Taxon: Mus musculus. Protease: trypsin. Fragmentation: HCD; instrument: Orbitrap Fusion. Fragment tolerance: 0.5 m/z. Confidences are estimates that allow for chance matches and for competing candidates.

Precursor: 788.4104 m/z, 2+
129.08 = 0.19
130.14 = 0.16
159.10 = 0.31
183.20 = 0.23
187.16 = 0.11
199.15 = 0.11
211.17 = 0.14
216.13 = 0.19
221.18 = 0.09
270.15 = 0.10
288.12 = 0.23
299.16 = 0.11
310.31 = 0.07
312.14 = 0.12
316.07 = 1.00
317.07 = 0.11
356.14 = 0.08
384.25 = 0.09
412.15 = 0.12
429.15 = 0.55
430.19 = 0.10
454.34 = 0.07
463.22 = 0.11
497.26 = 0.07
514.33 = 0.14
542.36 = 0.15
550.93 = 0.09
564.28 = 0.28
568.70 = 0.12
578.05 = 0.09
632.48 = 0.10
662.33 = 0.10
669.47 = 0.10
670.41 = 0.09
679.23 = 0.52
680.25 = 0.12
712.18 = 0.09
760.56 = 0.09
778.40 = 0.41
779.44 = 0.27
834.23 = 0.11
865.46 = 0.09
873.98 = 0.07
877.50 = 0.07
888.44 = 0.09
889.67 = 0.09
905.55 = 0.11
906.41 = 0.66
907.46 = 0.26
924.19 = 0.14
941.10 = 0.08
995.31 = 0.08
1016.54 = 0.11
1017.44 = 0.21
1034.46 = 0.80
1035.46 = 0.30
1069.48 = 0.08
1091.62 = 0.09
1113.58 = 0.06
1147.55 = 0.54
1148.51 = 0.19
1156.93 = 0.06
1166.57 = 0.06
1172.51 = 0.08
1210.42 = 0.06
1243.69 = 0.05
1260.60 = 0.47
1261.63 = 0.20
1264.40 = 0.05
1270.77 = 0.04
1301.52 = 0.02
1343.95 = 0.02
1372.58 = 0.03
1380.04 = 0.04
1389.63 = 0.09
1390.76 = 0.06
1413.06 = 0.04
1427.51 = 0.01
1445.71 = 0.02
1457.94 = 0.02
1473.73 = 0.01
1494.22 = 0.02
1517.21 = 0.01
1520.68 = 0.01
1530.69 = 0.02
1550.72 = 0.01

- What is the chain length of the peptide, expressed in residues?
  13 residues in total.

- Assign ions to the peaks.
  679.23 is y(6); 778.40 is y(7); 906.41 is y(8); 1034.46 is y(9); 1147.55 is y(10); 1260.60 is y(11); 1389.63 is y(12); 316.07 is b(2); 429.15 is b(3); 542.36 is b(4); 662.33 is y(6)-NH3; 888.44 is y(8)-H2O; 1016.54 is y(9)-H2O; 1017.44 is y(9)-NH3; 1243.69 is y(11)-NH3; 1372.58 is y(12)-NH3; 412.15 is b(3)-NH3; 288.12 is a(2); 514.33 is a(4); 430.19 is b(3) 13C; 680.25 is y(6) 13C; 907.46 is y(8) 13C; 1035.46 is y(9) 13C; 1148.51 is y(10) 13C; 1261.63 is y(11) 13C; 1390.76 is y(12) 13C

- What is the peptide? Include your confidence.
  WELLQQVNTSTRT
Confidence: 99%
Other possibilities: none

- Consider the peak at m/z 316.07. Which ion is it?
  You are looking at b(2) at m/z 316.07, which corresponds to the first 2 residues (WE), charge 1+.

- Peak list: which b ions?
  b2, b3 and b4.